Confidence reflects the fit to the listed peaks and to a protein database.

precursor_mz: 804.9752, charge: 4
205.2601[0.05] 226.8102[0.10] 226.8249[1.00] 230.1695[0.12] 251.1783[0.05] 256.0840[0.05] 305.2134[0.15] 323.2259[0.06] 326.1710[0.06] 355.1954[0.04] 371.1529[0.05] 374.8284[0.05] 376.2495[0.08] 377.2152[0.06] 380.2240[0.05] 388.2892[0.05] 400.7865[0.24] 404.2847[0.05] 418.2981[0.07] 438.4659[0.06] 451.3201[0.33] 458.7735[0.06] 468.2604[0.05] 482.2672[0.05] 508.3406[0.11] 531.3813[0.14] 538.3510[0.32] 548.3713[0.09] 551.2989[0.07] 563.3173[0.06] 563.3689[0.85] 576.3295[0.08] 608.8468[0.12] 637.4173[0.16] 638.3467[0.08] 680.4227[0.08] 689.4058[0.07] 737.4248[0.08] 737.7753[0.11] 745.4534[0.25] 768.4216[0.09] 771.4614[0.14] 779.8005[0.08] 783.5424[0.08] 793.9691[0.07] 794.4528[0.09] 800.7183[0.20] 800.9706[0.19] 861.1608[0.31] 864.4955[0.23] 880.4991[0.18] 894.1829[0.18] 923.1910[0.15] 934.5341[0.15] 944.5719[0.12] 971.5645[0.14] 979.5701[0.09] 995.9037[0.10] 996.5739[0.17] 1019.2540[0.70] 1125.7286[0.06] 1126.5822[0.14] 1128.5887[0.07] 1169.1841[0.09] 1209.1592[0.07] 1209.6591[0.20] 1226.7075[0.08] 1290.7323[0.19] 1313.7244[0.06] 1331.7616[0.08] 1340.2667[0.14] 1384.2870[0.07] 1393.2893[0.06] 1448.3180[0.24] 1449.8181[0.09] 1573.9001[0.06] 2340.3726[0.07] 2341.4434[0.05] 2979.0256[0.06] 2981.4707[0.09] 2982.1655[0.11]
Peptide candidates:
1) (tmtpro)-LLIRPLDVTSEADRIQLVNEVSK(tmtpro), 0.99
Calculated mass: 3215.8739 Da; Mass error: -0.7 ppm; Share of listed intensity explained: 43%; Bond coverage: 11 of 22; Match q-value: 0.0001; From protein: Putative oxidoreductase (Bd0037, Q6MRN8); Organism: Bdellovibrio bacteriovorus; Precursor neutral mass: 3215.872 Da; Stretches of unproven order: I3-R4, P5-D7, V8-E11, A12-D13, R14-L17, N19-E20
Ion assignments: 451.3201 -> y1, 538.3510 -> y2, 637.4173 -> y3, 880.4991 -> y5, 979.5701 -> y6, 745.4534 -> y10(2+), 1209.1592 -> y19(2+), 418.2981 -> b1, 531.3813 -> b2, 400.7865 -> b4(2+), 1125.7286 -> b7, 563.3689 -> b7(2+), 771.4614 -> b11(2+), 864.4955 -> b13(2+), 1169.1841 -> b18(2+), 779.8005 -> b18(3+), 1290.7323 -> b20(2+), 1340.2667 -> b21(2+), 793.9691 -> y11-H2O(2+), 794.4528 -> y11-NH3(2+), 783.5424 -> b4-NH3, 1331.7616 -> b21-NH3(2+), 800.7183 -> p-NH3(4+), 326.1710 -> internal PLD, 482.2672 -> internal RPLD, 305.2134 -> whole tag, 800.9706 -> p-NH3(4+)+i, 1209.6591 -> y19(2+)+i

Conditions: Sample species: Bdellovibrio bacteriovorus HD100. The enzyme used for digestion was trypsin. The mass spectrometer used for acquisition was Orbitrap Fusion Lumos.